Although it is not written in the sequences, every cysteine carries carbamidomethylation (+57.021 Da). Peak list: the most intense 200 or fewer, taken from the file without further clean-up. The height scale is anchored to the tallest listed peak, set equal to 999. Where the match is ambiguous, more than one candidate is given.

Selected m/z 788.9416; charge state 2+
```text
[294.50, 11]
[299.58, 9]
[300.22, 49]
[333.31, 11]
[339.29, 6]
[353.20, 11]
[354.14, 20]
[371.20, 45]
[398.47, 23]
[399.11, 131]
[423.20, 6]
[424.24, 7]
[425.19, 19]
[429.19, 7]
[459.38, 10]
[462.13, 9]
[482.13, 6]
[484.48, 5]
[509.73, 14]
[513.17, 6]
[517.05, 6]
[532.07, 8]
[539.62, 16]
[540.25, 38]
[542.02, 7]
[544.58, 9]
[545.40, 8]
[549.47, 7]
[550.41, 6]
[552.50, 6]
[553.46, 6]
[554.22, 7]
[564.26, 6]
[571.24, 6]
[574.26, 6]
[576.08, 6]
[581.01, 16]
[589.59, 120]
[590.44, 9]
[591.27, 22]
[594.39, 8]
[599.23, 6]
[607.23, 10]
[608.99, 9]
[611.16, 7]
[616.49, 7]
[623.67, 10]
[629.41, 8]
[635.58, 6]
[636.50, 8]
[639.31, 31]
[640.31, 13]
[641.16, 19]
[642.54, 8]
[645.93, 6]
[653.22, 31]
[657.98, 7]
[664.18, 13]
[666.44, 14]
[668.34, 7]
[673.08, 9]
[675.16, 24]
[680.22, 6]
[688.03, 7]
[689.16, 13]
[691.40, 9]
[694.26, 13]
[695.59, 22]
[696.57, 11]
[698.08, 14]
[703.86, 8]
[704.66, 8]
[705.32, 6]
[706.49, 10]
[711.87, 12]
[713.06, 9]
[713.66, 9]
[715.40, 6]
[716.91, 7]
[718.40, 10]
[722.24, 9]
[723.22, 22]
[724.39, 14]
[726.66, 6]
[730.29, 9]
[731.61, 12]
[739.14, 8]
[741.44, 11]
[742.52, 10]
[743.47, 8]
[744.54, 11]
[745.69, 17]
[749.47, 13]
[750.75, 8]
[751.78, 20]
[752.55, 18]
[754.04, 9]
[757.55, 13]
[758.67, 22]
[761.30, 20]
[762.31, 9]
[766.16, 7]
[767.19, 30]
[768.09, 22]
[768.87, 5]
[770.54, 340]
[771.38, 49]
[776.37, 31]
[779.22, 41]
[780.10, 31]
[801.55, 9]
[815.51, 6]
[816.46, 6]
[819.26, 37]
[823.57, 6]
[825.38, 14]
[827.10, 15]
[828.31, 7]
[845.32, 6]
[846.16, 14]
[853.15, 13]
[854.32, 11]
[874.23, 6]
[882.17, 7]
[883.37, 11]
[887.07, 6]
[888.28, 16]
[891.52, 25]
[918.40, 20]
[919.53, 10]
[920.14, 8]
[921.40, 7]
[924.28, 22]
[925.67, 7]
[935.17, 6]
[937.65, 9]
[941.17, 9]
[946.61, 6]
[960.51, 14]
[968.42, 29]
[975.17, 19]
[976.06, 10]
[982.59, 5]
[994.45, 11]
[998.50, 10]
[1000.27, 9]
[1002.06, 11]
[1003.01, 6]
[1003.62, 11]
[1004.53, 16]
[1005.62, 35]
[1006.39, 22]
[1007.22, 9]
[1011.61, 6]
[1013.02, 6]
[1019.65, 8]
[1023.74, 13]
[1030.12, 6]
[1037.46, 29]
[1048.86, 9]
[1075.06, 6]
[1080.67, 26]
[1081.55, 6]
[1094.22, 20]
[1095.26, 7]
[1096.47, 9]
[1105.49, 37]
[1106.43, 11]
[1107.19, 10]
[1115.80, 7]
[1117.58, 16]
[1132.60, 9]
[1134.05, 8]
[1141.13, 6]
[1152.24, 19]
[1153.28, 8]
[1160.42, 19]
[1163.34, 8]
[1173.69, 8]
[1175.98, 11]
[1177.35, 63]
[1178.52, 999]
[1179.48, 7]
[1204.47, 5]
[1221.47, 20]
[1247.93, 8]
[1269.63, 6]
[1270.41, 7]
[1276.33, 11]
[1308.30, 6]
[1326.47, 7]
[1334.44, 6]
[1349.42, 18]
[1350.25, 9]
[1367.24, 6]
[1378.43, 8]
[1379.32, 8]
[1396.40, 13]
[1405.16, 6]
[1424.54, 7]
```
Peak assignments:
300.22 b3
371.20 a4
399.11 b4
540.25 y4
589.59 y10++
591.27 b6-H2O
639.31 y11++
653.22 y5
924.28 b9
968.42 y8
1037.46 b10
1178.52 y10
1179.48 y10 M+1
Sequence: GELVPLDTVLDMLR(+6.02) 0.99
Calculated monoisotopic mass: 1575.8638 Da
Mass error: +3.1 ppm
Explained intensity: 38%
Backbone bonds with an ion: 5 of 13
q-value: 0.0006
Precursor neutral mass: 1575.869 Da
Stretches of unproven order: G1-L3, P5-L6, D7-V9, D11-R14

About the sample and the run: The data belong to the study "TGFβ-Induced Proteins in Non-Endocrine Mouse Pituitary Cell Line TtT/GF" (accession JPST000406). Sample: Mus musculus. Sample conditions: strain: TtT/GF; material: cultured cells; silac mix: vehicle (light) and SB431542 TGFβ receptor I inhibitor (heavy); fraction: fraction 1. Digest: trypsin. Spectra were acquired on LTQ Orbitrap. MS2 resolution: low (0.5 m/z tolerance).